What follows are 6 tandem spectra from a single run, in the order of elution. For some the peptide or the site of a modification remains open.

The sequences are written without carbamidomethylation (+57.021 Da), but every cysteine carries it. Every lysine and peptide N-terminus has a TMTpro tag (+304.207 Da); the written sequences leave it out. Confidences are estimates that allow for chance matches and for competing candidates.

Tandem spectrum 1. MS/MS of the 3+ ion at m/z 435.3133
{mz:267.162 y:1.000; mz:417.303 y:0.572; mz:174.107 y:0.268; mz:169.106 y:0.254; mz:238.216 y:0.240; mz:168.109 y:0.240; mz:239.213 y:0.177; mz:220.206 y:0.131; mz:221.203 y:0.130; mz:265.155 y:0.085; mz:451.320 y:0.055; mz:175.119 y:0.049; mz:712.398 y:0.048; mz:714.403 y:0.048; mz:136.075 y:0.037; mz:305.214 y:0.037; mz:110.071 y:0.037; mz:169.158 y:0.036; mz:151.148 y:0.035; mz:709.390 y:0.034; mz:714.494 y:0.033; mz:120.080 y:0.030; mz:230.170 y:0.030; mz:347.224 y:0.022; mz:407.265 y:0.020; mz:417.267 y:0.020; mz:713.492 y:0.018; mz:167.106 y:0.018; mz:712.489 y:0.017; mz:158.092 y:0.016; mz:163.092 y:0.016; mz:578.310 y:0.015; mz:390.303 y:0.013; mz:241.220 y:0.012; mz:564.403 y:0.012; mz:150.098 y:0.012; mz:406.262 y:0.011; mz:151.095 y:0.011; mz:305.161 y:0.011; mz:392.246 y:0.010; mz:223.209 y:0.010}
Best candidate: no confident match

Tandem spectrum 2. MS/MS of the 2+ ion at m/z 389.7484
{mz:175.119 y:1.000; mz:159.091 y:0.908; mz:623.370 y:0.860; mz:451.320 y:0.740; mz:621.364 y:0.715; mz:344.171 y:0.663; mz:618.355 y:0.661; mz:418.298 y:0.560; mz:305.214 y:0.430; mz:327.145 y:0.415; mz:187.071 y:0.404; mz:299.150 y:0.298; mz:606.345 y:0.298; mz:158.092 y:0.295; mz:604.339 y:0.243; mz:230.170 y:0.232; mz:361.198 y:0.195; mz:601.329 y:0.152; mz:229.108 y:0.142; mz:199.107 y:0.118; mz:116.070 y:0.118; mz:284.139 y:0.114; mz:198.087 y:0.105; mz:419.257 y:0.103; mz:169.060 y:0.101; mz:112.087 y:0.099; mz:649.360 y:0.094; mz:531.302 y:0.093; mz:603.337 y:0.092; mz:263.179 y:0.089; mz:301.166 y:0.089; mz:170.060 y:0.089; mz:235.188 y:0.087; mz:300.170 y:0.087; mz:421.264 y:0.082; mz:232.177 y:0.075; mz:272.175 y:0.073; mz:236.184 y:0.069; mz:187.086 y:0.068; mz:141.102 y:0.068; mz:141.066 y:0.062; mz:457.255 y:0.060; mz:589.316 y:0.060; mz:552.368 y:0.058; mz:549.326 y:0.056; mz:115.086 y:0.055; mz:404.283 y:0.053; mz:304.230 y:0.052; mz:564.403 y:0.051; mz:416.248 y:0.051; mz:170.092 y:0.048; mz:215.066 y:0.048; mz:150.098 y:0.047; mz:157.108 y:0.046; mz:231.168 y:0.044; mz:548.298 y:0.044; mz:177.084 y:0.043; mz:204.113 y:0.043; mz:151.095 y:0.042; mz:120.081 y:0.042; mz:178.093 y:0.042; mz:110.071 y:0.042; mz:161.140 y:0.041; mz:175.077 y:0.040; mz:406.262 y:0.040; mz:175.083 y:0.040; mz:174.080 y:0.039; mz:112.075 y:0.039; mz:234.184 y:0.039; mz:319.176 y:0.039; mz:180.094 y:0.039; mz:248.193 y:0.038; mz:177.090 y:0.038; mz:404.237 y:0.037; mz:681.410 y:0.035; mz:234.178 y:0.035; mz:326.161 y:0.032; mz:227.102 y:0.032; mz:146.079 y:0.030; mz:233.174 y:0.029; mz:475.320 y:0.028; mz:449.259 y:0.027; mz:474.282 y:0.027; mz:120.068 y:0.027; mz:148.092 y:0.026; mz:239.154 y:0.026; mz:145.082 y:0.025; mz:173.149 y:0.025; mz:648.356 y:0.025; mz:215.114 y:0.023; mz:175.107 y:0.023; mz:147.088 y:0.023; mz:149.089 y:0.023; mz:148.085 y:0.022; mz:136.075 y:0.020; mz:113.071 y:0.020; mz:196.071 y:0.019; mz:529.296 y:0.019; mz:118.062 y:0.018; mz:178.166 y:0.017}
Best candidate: none found

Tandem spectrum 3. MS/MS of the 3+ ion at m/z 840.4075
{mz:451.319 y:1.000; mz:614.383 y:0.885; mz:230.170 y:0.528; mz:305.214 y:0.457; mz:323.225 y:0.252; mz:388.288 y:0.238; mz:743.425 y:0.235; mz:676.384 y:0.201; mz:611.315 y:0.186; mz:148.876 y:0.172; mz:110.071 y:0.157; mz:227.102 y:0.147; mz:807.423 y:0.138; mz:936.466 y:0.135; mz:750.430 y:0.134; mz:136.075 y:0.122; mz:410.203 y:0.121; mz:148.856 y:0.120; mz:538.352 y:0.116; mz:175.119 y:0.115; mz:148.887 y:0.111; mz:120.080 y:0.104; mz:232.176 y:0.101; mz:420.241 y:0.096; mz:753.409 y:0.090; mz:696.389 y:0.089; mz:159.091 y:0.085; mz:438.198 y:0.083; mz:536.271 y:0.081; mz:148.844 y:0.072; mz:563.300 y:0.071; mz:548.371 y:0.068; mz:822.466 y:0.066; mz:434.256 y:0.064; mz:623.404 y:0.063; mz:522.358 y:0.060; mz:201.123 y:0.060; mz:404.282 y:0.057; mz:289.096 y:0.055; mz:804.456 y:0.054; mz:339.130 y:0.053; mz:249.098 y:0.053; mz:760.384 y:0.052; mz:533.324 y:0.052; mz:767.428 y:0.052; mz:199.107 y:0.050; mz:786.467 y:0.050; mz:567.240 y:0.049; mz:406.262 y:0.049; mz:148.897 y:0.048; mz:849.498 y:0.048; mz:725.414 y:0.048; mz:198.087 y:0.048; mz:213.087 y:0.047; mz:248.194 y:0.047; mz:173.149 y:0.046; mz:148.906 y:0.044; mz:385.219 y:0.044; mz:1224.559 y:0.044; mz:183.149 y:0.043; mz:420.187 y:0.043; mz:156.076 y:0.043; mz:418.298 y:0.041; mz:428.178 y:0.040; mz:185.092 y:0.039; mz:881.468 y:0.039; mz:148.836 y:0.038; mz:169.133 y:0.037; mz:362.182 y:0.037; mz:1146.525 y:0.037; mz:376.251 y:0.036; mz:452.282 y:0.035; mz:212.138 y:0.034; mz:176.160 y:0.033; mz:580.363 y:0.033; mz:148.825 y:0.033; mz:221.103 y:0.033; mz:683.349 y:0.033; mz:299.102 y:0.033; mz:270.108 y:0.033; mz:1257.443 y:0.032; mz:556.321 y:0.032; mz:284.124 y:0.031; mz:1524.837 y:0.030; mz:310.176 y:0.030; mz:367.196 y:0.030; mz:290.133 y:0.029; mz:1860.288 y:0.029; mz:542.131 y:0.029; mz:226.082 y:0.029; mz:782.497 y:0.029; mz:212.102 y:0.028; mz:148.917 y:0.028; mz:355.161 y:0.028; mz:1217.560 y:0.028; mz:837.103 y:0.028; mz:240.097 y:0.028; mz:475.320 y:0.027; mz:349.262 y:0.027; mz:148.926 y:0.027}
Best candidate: EEIMECQVMWEPDSK
Probability correct: 90%
Other candidates: none
Mods: only the fixed ones; Backbone bonds with an ion: 9 of 14; Order not fixed by the main ion series: C6-Q7, V8-E11, P12-D13
Peak identities: 159.091 W immonium | 305.214 whole tag | 406.262 a1 | 434.256 b1 | 451.319 y1 | 538.352 y2 | 563.300 b2 | 676.384 b3 | 750.430 y4 | 807.423 b4 | 936.466 b5 | 1224.559 b7

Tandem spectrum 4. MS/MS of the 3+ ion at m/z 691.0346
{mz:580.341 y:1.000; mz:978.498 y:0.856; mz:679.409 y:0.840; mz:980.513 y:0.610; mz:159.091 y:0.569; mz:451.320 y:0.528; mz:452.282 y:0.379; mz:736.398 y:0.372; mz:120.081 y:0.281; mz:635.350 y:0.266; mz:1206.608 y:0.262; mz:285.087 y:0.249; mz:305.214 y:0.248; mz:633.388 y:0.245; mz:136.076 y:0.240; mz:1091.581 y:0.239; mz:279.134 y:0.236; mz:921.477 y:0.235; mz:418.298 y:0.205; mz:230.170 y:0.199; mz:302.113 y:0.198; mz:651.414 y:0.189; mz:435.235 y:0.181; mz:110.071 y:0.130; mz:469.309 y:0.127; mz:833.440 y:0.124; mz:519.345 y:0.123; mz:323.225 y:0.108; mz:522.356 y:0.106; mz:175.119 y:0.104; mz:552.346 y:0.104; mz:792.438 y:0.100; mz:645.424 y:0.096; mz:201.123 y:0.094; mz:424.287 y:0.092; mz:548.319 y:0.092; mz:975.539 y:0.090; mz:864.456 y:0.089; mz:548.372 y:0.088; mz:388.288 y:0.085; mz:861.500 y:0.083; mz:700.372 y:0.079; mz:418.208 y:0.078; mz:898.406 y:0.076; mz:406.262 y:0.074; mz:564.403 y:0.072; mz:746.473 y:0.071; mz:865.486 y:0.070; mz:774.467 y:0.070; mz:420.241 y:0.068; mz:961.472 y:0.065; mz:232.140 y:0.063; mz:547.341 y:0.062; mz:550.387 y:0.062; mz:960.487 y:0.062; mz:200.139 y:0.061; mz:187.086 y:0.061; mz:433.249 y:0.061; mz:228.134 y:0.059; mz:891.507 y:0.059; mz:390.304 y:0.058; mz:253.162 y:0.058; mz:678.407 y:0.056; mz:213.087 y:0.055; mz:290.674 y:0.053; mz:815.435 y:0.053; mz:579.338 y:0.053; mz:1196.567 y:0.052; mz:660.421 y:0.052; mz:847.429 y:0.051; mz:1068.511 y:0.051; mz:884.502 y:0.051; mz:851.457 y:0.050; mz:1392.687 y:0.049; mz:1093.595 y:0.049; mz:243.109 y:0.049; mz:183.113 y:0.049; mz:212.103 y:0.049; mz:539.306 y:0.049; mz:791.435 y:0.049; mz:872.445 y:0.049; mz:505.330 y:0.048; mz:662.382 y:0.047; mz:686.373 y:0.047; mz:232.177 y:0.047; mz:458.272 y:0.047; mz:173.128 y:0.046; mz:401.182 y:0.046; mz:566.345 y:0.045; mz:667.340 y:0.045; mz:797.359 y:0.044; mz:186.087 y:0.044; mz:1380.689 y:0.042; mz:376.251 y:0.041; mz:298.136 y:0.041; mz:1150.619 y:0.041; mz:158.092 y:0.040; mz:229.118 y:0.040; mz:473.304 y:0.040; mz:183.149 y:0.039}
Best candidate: ISQLEQGLTSMQEFR
Probability correct: 70%
Other candidates: none
Peak identities: 120.081 F immonium | 158.092 y1-17 | 175.119 y1 | 305.214 whole tag | 390.304 a1 | 418.298 b1 | 505.330 b2 | 633.388 b3 | 746.473 b4 | 797.359 y6 | 898.406 y7 | 1068.511 y9 | 1196.567 y10

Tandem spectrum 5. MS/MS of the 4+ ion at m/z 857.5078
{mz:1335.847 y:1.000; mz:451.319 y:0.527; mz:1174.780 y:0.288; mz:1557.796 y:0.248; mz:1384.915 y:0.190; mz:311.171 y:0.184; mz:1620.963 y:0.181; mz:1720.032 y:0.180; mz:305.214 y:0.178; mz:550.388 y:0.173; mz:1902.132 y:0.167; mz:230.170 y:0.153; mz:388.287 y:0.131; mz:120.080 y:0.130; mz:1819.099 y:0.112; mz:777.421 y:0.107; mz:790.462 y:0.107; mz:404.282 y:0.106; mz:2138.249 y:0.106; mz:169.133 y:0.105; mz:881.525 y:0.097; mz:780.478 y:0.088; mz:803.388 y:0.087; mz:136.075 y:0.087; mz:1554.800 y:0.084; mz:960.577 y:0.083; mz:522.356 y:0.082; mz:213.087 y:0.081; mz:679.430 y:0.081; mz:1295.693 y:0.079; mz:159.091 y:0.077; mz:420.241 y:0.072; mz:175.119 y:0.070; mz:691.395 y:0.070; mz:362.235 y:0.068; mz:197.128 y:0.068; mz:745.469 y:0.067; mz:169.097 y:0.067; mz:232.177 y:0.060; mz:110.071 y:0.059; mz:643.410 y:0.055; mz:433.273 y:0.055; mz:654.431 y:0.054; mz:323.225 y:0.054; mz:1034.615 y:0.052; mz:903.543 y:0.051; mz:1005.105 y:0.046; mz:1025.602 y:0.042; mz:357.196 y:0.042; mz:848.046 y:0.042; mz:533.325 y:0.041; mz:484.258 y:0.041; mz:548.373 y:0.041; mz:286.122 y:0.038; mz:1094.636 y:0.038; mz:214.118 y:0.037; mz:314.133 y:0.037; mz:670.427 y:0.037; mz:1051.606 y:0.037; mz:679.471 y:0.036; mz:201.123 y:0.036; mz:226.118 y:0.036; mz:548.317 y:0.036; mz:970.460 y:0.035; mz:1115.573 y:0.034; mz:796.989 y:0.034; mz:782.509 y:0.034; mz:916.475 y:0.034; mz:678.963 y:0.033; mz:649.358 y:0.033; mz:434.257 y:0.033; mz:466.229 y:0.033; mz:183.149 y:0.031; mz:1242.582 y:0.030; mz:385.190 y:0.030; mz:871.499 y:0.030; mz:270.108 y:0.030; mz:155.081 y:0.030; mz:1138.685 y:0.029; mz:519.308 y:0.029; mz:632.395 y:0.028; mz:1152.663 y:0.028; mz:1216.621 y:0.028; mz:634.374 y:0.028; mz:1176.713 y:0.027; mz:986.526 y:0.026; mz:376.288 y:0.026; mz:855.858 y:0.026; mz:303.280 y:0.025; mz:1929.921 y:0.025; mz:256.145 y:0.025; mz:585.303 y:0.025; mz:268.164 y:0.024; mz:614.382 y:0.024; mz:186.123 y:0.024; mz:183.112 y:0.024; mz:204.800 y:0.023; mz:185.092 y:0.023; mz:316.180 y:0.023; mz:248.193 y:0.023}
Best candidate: GAPLVKPLPVNPTDPAVTGPDIFAK
Probability correct: 90%
Other candidates: none
Mods: only the fixed ones; Backbone bonds with an ion: 11 of 24; Order not fixed by the main ion series: P3-L4, V5-K6, P7-L8, P9-N11, P12-V17, G19-D21, I22-F23
Peak identities: 120.080 F immonium | 305.214 whole tag | 362.235 b1 | 433.273 b2 | 451.319 y1 | 522.356 y2 | 643.410 b4 | 782.509 y4 | 848.046 b11^2+ | 1051.606 y7 | 1152.663 y8 | 1174.780 b6 | 1384.915 b8

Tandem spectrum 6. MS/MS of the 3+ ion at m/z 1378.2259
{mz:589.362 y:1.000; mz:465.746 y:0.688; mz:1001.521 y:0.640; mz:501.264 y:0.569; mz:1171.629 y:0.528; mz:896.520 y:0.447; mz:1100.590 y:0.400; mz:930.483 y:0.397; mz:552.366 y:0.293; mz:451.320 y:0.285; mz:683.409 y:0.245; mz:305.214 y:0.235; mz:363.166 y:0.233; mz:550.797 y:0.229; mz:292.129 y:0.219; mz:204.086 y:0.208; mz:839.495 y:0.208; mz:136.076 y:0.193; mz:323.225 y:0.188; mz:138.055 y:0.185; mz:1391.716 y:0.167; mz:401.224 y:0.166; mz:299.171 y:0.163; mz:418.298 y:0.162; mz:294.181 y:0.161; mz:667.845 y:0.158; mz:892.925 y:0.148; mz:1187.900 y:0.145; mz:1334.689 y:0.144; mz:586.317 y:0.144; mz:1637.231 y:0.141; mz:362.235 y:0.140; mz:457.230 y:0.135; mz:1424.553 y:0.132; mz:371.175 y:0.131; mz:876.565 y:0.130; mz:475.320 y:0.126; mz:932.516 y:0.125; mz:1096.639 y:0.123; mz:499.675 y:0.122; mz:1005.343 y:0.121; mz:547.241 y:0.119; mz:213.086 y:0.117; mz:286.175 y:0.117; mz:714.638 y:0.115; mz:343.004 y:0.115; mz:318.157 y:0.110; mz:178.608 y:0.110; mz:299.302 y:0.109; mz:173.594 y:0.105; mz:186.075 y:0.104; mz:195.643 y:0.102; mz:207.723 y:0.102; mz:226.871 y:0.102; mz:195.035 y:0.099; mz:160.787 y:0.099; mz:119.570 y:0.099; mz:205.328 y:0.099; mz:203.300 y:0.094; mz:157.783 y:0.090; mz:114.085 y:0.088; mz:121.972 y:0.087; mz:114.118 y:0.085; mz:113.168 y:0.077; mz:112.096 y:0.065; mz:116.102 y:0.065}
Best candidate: unidentified

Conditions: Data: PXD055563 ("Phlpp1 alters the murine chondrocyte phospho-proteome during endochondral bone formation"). The sample was sourced from Mus musculus. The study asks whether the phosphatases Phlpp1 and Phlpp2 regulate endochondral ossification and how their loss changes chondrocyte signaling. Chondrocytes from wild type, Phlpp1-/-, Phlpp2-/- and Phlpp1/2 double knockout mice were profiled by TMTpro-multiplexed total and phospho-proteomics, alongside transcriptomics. Enzyme used for proteolysis: trypsin. The spectra were recorded on Orbitrap Fusion Lumos.